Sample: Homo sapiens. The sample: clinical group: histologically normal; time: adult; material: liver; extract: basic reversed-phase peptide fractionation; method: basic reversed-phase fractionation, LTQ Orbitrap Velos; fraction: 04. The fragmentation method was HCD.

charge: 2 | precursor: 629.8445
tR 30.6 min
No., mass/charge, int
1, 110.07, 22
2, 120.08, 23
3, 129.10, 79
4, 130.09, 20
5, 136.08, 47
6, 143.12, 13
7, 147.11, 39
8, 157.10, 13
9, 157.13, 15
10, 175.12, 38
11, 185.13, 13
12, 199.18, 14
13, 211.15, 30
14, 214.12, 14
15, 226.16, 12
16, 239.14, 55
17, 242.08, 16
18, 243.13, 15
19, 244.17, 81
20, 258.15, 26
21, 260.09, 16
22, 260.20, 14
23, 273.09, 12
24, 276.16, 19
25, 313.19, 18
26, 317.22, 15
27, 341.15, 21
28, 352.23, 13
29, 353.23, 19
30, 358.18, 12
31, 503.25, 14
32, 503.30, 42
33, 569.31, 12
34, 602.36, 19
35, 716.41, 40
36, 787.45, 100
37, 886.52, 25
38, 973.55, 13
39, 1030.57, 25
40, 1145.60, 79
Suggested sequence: IN[Deamidated]GSVANVGGTLR
Probability: 0.99
Formula: C52H91N17O19
Monoisotopic mass: 1257.6677 Da
Precursor mass error: +5.3 ppm
Bond coverage: 9 of 12
Order not fixed by the main ion series: G9-L12
Assignments: {"787.45": "y8", "1145.60": "y12", "503.30": "y5", "716.41": "y7", "175.12": "y1", "258.15": "a3", "886.52": "y9", "1030.57": "y11", "602.36": "y6", "260.09": "int N[Deamidated]GS", "242.08": "int N[Deamidated]GS-H2O", "214.12": "int VGG", "973.55": "y10"}